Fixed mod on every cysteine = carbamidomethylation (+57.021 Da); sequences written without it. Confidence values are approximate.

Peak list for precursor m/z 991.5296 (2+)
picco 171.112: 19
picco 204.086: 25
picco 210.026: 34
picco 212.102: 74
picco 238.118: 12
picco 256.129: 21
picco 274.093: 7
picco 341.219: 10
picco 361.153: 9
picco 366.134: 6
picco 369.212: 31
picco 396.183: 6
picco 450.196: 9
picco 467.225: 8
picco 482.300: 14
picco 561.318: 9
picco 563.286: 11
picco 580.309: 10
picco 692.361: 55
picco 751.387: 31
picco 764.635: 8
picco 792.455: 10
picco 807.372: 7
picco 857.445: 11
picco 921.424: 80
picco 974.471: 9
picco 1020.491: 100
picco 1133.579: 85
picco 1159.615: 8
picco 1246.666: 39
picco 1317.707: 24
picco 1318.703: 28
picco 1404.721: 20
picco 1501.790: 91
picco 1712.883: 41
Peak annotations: y5 (561.318) | y6 (692.361) | y7 (807.372) | y8 (921.424) | y9 (1020.491) | y10 (1133.579) | y11 (1246.666) | y12 (1317.707) | y13 (1404.721) | y14 (1501.790) | y14++ (751.387) | y16 (1712.883) | b2 (171.112) | int(PN) (212.102) | int(PSA-H2O) (238.118) | int(PSA) (256.129) | int(PSAL) (369.212) | int(PNPSA) (467.225) | int(PSALL) (482.300) | int(PNPSAL) (580.309) | y12 iso1 (1318.703)
Candidate peptides: {"GLVPNPSALLVNDMLAMAR": "99%"}
Modifications: none; Calculated mass: 1981.0489 Da; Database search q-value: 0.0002; Observed mass: 1981.045 Da; Peptide ends: one end was not made by the enzyme; Residues whose order the peaks leave open: G1-L2, P4-N5, L15-R19

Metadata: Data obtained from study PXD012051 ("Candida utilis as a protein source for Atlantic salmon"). Material from Salmo salar was analysed. Experimental condition: material: blood plasma. Proteins were digested with trypsin. The mass spectrometer was Q Exactive.